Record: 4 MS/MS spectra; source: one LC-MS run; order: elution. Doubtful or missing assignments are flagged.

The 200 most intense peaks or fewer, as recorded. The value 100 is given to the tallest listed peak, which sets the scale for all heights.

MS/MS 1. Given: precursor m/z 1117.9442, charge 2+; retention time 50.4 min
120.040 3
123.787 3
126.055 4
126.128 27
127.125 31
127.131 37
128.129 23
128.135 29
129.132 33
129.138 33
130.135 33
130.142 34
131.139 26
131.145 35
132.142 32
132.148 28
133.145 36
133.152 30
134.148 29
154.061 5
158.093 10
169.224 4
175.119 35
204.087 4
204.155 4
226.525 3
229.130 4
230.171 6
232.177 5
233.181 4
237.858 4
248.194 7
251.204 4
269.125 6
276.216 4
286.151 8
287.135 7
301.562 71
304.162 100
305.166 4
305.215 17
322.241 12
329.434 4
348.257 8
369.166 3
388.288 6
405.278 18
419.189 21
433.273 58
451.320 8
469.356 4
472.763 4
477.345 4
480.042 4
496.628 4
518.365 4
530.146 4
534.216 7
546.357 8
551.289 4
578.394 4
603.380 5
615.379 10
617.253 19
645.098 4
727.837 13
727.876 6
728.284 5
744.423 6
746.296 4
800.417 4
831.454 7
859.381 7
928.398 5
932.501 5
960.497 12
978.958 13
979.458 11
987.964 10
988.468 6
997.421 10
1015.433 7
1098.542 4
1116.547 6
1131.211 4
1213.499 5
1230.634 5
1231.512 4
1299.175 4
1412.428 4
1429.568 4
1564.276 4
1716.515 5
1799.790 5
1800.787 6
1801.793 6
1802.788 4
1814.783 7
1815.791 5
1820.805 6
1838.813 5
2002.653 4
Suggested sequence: (tmtpro)-QLS(ph)ESES(ph)SLEM(ox)DDER (uncertain); (tmtpro)-QLS(ph)ESESS(ph)LEM(ox)DDER (outside chance); (tmtpro)-QLSES(ph)ES(ph)SLEM(ox)DDER (outside chance); (tmtpro)-QLSES(ph)ESS(ph)LEM(ox)DDER (outside chance)
The doubt is over which residue is modified.
Protein match: Coiled-coil domain-containing protein 6 (Ccdc6, D3YZP9)
Observed mass: 2233.874 Da
Peak annotations for the leading candidate: 126.128 reporter, 127.125 reporter, 127.131 reporter, 128.129 reporter, 128.135 reporter, 129.132 reporter, 129.138 reporter, 130.135 reporter, 130.142 reporter, 131.139 reporter, 131.145 reporter, 132.142 reporter, 132.148 reporter, 133.145 reporter, 133.152 reporter, 134.148 reporter, 158.093 y(1)-NH3, 175.119 y(1), 286.151 y(2)-H2O, 287.135 y(2)-NH3, 304.162 y(2), 305.166 y(2) isotope, 305.215 cleaved tag, 405.278 a(1), 419.189 y(3), 433.273 b(1), 518.365 a(2), 534.216 y(4), 546.357 b(2), 615.379 b(3)-H3PO4, 617.253 y(5)-CH4SO, 744.423 b(4)-H3PO4, 746.296 y(6)-CH4SO, 831.454 b(5)-H3PO4, 859.381 y(7)-CH4SO, 960.497 b(6)-H3PO4

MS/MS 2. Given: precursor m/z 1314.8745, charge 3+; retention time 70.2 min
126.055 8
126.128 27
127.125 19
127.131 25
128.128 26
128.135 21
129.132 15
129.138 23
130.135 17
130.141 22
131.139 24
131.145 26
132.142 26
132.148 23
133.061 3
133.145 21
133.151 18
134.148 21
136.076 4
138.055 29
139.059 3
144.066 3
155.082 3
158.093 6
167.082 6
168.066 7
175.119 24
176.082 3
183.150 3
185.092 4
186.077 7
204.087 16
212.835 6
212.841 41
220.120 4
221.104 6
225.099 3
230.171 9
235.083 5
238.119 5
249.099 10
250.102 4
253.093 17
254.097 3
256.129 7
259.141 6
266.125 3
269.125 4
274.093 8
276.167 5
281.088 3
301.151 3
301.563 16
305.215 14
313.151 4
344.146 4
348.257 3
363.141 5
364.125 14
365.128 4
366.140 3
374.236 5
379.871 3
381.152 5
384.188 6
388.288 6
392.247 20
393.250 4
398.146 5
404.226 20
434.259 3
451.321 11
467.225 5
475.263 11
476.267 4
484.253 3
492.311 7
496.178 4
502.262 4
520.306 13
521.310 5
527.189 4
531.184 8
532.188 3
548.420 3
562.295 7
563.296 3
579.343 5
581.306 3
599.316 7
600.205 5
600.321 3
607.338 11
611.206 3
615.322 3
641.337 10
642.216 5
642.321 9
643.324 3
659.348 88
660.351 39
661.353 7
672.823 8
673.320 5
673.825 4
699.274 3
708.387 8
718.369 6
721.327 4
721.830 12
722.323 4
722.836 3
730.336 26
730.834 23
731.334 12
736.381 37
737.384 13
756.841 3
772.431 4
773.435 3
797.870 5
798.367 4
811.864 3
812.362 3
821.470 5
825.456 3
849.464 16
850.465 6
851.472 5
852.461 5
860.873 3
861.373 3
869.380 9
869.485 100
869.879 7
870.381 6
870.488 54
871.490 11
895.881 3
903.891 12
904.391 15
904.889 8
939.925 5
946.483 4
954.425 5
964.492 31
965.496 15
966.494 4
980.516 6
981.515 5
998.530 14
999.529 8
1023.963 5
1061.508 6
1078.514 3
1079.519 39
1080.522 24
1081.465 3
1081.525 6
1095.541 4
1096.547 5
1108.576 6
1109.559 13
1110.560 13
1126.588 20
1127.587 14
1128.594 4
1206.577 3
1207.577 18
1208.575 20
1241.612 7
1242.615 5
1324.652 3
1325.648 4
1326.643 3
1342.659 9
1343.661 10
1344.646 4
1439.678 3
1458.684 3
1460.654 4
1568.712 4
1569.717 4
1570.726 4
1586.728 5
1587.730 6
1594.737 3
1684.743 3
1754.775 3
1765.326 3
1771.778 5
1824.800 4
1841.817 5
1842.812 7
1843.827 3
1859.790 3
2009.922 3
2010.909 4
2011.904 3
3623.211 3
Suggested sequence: (tmtpro)-SQSELDDQHDYDS(ph)VAS(ph)DEDTDQEPLPSAGATR (probable)
Matched intensity: 78%
Protein match: ARF GTPase-activating protein GIT1 (Git1, Q68FF6)
Observed mass: 3941.602 Da
Peak annotations: 126.128 reporter, 127.125 reporter, 127.131 reporter, 128.128 reporter, 128.135 reporter, 129.132 reporter, 129.138 reporter, 130.135 reporter, 130.141 reporter, 131.139 reporter, 131.145 reporter, 132.142 reporter, 132.148 reporter, 133.145 reporter, 133.151 reporter, 134.148 reporter, 136.076 immonium Y, 158.093 y(1)-NH3, 167.082 internal PS-H2O, 175.119 y(1), 185.092 internal PS, 225.099 internal HD-CO, 238.119 internal PSA-H2O, 253.093 internal HD, 254.097 internal HD isotope, 256.129 internal PSA, 259.141 y(2)-NH3, 266.125 internal QH, 276.167 y(2), 301.151 internal AGAT, 305.215 cleaved tag, 313.151 internal PSAG, 344.146 internal LDD, 381.152 internal DQH, 384.188 internal PSAGA, 392.247 b(1), 393.250 b(1) isotope, 404.226 y(4), 475.263 y(5), 476.267 y(5) isotope, 492.311 a(2), 496.178 internal DDQH, 520.306 b(2), 521.310 b(2) isotope, 531.184 internal HDYD, 532.188 internal HDYD isotope, 562.295 y(6), 563.296 y(6) isotope, 579.343 a(3), 607.338 b(3), 641.337 y(7)-H2O, 642.321 y(7)-NH3, 643.324 y(7)-NH3 isotope, 659.348 y(7), 660.351 y(7) isotope, 661.353 y(7) 2nd isotope, 672.823 b(9)++, 673.320 b(9)++ isotope, 673.825 b(9)++ 2nd isotope, 708.387 a(4), 718.369 b(4)-H2O, 721.327 b(10)-H2O++, 730.336 b(10)++, 730.834 b(10)++ isotope, 731.334 b(10)++ 2nd isotope, 736.381 b(4), 737.384 b(4) isotope, 772.431 y(8), 773.435 y(8) isotope, 811.864 b(11)++, 812.362 b(11)++ isotope, 821.470 a(5), 849.464 b(5), 850.465 b(5) isotope, 851.472 b(5) 2nd isotope, 852.461 y(9)-NH3, 860.873 b(12)-NH3++, 861.373 b(12)-NH3++ isotope, 869.380 b(12)++, 869.485 y(9), 869.879 b(12)++ isotope, 870.381 b(12)++ 2nd isotope, 870.488 y(9) isotope, 871.490 y(9) 2nd isotope, 903.891 b(13)-H3PO4++, 904.391 b(13)-H3PO4++ isotope, 904.889 b(13)-H3PO4++ 2nd isotope, 946.483 b(6)-H2O, 964.492 b(6), 965.496 b(6) isotope, 966.494 b(6) 2nd isotope, 980.516 y(10)-H2O, 981.515 y(10)-H2O isotope, 998.530 y(10), 999.529 y(10) isotope, 1061.508 b(7)-H2O, 1079.519 b(7), 1080.522 b(7) isotope, 1081.525 b(7) 2nd isotope, 1108.576 y(11)-H2O, 1109.559 y(11)-NH3, 1110.560 y(11)-NH3 isotope, 1126.588 y(11), 1127.587 y(11) isotope, 1128.594 y(11) 2nd isotope, 1207.577 b(8), 1208.575 b(8) isotope, 1241.612 y(12), 1242.615 y(12) isotope, 1324.652 y(13)-H2O, 1325.648 y(13)-H2O isotope, 1326.643 y(13)-H2O 2nd isotope, 1342.659 y(13), 1343.661 y(13) isotope, 1344.646 b(9), 1439.678 y(14)-H2O, 1568.712 y(15)-H2O, 1569.717 y(15)-NH3, 1570.726 y(15)-NH3 isotope, 1586.728 y(15), 1587.730 y(15) isotope, 1684.743 y(16)-NH3, 1841.817 y(18)-H3PO4, 1842.812 y(18)-H3PO4 isotope, 1843.827 y(18)-H3PO4 2nd isotope

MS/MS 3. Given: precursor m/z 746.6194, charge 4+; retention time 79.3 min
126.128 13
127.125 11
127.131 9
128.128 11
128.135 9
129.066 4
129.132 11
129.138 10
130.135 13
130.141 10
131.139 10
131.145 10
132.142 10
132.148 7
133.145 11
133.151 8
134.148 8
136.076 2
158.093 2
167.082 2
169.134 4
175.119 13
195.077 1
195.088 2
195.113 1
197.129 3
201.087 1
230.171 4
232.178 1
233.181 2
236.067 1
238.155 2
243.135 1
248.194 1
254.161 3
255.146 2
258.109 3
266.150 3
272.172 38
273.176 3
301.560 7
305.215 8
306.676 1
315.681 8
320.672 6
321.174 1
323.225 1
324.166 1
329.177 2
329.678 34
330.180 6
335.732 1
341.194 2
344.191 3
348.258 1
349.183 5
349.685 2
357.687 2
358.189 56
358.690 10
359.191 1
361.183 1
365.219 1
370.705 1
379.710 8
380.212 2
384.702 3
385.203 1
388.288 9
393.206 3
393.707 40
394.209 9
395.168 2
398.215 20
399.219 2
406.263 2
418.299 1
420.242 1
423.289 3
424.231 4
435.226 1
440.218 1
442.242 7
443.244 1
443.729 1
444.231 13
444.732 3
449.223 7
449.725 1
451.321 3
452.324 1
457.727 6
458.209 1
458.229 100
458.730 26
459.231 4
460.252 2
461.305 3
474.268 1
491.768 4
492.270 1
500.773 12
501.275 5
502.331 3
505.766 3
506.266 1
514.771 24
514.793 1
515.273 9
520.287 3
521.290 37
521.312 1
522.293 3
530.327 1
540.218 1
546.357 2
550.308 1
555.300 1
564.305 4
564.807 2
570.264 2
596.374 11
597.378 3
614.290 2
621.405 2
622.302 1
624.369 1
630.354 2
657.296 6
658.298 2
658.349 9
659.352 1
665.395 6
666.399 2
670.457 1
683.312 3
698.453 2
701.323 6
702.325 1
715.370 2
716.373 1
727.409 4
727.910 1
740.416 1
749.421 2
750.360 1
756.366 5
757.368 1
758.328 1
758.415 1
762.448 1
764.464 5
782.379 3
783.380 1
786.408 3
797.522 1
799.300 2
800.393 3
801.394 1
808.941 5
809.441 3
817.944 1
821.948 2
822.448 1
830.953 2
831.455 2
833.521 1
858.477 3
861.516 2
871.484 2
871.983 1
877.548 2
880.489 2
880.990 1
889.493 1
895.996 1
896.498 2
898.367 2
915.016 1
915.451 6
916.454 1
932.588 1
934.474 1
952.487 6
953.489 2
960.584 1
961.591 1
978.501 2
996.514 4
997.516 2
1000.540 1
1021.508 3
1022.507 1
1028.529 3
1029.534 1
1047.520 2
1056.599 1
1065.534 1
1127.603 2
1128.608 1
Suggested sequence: (tmtpro)-TDHGAEIVYK(tmtpro)S(ph)PVVSGDTS(ph)PR (probable)
Matched intensity: 72%
Protein match: Microtubule-associated protein tau (Mapt, P10637)
Observed mass: 2982.448 Da
Peak annotations: 126.128 reporter, 127.125 reporter, 127.131 reporter, 128.128 reporter, 128.135 reporter, 129.066 internal GA, 129.132 reporter, 129.138 reporter, 130.135 reporter, 130.141 reporter, 131.139 reporter, 131.145 reporter, 132.142 reporter, 132.148 reporter, 133.145 reporter, 133.151 reporter, 134.148 reporter, 136.076 immonium Y, 158.093 y(1)-NH3, 169.134 internal PV-CO, 175.119 y(1), 195.088 internal HG, 197.129 internal PV, 201.087 internal AE, 243.135 internal EI, 254.161 y(2)-H2O, 255.146 y(2)-NH3, 258.109 internal GAE, 272.172 y(2), 273.176 y(2) isotope, 305.215 cleaved tag, 320.672 b(3)-H2O++, 321.174 b(3)-H2O++ isotope, 329.678 b(3)++, 330.180 b(3)++ isotope, 341.194 y(3)-H3PO4, 349.183 b(4)-H2O++, 349.685 b(4)-H2O++ isotope, 358.189 b(4)++, 358.690 b(4)++ isotope, 359.191 b(4)++ 2nd isotope, 384.702 b(5)-H2O++, 385.203 b(5)-H2O++ isotope, 393.707 b(5)++, 394.209 b(5)++ isotope, 395.168 internal HGAE, 406.263 b(1), 442.242 y(4)-H3PO4, 443.244 y(4)-H3PO4 isotope, 449.223 b(6)-H2O++, 449.725 b(6)-H2O++ isotope, 458.229 b(6)++, 458.730 b(6)++ isotope, 459.231 b(6)++ 2nd isotope, 505.766 b(7)-H2O++, 506.266 b(7)-H2O++ isotope, 514.771 b(7)++, 515.273 b(7)++ isotope, 521.290 b(2), 522.293 b(2) isotope, 540.218 y(4), 555.300 b(8)-H2O++, 564.305 b(8)++, 564.807 b(8)++ isotope, 596.374 internal YK(tmtpro), 597.378 internal YK(tmtpro) isotope, 614.290 y(6)-H3PO4, 630.354 a(3), 658.349 b(3), 659.352 b(3) isotope, 701.323 y(7)-H3PO4, 702.325 y(7)-H3PO4 isotope, 715.370 b(4), 716.373 b(4) isotope, 758.415 a(5), 786.408 b(5), 799.300 y(7), 800.393 y(8)-H3PO4, 801.394 y(8)-H3PO4 isotope, 896.498 b(11)-H3PO4++, 898.367 y(8), 915.451 b(6), 916.454 b(6) isotope, 996.514 y(10)-H3PO4, 997.516 y(10)-H3PO4 isotope, 1000.540 a(7), 1028.529 b(7), 1029.534 b(7) isotope, 1127.603 b(8), 1128.608 b(8) isotope

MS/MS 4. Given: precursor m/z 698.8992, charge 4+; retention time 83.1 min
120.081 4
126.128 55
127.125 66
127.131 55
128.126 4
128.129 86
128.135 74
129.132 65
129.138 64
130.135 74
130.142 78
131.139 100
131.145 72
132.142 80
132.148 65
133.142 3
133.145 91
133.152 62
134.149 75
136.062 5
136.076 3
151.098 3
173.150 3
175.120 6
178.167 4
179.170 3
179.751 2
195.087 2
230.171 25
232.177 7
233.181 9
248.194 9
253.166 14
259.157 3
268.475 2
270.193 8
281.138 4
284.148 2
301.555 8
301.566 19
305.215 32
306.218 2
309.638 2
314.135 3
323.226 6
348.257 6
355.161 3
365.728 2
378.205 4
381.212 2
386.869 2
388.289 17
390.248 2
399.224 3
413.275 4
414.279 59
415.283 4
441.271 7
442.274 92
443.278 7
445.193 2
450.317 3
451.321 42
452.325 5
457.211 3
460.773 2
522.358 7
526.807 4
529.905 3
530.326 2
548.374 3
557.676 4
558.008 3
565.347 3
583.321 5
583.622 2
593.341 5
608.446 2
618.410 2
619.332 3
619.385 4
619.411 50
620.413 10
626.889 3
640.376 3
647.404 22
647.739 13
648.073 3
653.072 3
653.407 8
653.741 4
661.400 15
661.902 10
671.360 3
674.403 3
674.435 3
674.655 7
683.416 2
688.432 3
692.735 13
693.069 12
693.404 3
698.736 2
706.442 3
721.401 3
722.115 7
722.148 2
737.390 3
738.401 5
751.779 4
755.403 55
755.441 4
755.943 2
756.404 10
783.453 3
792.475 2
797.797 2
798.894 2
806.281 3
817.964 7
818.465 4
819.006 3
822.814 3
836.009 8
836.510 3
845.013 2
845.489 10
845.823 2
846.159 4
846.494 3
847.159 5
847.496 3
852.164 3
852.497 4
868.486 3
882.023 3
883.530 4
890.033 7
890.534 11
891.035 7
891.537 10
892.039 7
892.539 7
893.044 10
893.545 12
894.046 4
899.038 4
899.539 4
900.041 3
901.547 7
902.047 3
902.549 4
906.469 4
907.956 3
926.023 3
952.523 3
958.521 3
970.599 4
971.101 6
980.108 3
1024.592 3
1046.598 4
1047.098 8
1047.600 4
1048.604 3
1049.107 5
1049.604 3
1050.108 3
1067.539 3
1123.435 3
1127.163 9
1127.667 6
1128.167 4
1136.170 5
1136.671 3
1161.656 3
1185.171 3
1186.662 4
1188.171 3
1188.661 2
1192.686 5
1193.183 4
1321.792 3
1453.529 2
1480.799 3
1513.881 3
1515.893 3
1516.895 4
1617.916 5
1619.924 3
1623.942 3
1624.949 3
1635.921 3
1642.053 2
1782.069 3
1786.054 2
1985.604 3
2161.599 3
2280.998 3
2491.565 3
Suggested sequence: (tmtpro)-HPTDIRPPEQVK(tmtpro)S(ph)PAK(tmtpro) (secure)
Matched intensity: 71%
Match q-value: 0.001
Protein match: Neurofilament heavy polypeptide (Nefh, P19246)
Observed mass: 2791.568 Da
Peak annotations: 126.128 reporter, 127.125 reporter, 127.131 reporter, 128.126 reporter, 128.129 reporter, 128.135 reporter, 129.132 reporter, 129.138 reporter, 130.135 reporter, 130.142 reporter, 131.139 reporter, 131.145 reporter, 132.142 reporter, 132.148 reporter, 133.142 reporter, 133.145 reporter, 133.152 reporter, 134.149 reporter, 253.166 y(2)-NH3++, 270.193 internal IR, 305.215 cleaved tag, 306.218 cleaved tag isotope, 314.135 internal PTD, 355.161 internal PEQ, 378.205 b(4)++, 414.279 a(1), 415.283 a(1) isotope, 442.274 b(1), 443.278 b(1) isotope, 451.321 y(1), 452.325 y(1) isotope, 522.358 y(2), 583.321 internal PTDIR, 619.411 y(3), 620.413 y(3) isotope, 640.376 b(3), 674.403 precursor-H3PO4++++, 674.435 y(7)-H3PO4++, 674.655 precursor-H3PO4++++ isotope, 688.432 y(4)-H3PO4, 737.390 b(4)-H2O, 738.401 b(10)++, 755.403 b(4), 756.404 b(4) isotope, 836.009 y(10)-H3PO4++, 836.510 y(10)-H3PO4++ isotope, 868.486 b(5), 970.599 y(12)-H3PO4++, 971.101 y(12)-H3PO4++ isotope, 1024.592 b(6), 1127.163 y(15)-H3PO4++, 1127.667 y(15)-H3PO4++ isotope, 1128.167 y(15)-H3PO4++ 2nd isotope

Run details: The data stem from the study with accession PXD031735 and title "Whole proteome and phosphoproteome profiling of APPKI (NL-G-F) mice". Sample organism: Mus musculus. Brain proteome and phosphoproteome of APP knock-in (NL-G-F) mice were profiled with TMT labelling and compared with wild type controls to understand molecular changes in amyloid pathology. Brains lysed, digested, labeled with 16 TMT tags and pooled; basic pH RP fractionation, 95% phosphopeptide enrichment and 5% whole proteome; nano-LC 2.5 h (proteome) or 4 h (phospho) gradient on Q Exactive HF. Recorded for this sample: material: brain. The digest was prepared with trypsin. Measured on Q Exactive HF (HCD).